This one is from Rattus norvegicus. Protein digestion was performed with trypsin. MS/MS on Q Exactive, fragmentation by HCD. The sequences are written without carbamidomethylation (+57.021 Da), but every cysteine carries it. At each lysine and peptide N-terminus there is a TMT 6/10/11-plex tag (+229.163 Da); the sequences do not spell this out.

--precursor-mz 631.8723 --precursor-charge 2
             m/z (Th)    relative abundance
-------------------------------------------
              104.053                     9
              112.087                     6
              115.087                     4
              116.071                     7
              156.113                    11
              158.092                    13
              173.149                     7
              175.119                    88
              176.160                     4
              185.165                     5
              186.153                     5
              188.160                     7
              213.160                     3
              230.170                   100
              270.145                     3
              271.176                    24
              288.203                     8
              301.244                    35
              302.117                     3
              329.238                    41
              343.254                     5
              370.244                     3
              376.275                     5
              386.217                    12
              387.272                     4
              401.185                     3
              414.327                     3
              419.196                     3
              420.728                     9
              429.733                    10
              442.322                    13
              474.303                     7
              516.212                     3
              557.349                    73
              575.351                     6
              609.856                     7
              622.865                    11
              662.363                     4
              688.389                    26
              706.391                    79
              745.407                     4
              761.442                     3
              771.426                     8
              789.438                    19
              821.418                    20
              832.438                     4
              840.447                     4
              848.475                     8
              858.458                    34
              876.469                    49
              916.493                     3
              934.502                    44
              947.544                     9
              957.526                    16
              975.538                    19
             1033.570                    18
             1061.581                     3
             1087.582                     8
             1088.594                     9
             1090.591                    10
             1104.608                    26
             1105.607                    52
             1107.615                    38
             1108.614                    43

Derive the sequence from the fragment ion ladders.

The neutral mass calculated from the precursor m/z 631.8723 and charge 2+ is 1261.730 Da.

y ions in order from the C-terminus, measured from water plus a proton (19.018):
y1 175.119: +156.101 = R
y2 288.203: +113.084 = L/I
y3 387.272: +99.069 = V
y4 474.303: +87.031 = S
y5 575.351: +101.048 = T
y6 706.391: +131.040 = M
y7 821.418: +115.027 = D
y8 934.502: +113.084 = L/I
Whole peptide (MH+) minus the last y ion: 328.24 = V with the terminal +229.16

With a proton (1.007) as the starting point, the b ladder from the N-terminus reads:
b1 329.238: +328.231 = V with the terminal +229.16
b2 442.322: +113.084 = L/I
b3 557.349: +115.027 = D
b4 688.389: +131.040 = M
b5 789.438: +101.049 = T
b6 876.469: +87.031 = S
b7 975.538: +99.069 = V
Last b ion to whole peptide (MH+, less water): 269.19 = a gap consistent with L/I + R

Peptide matched to the spectrum: VLDMTSVIR, computed mass 1261.727 Da. Caveat: nothing in these steps tells L from I.

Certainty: almost certain, 99%
Peak identities:
230.170,tag ion
175.119,y1
706.391,y6
557.349,b3
876.469,b6
934.502,y8
329.238,b1
301.244,a1
858.458,b6-H2O
688.389,b4
271.176,y2-NH3
821.418,y7
975.538,b7
789.438,b5
957.526,b7-H2O
158.092,y1-NH3
442.322,b2
622.865,parent-H2O^2
947.544,a7
104.053,imm. M
771.426,b5-H2O
848.475,a6
288.203,y2
474.303,y4
575.351,y5
112.087,imm. R-NH3
185.165,internal-VI-CO
387.272,y3
414.327,a2
213.160,internal-VI
370.244,y3-NH3
761.442,a5
916.493,y8-H2O
419.196,internal-MTSV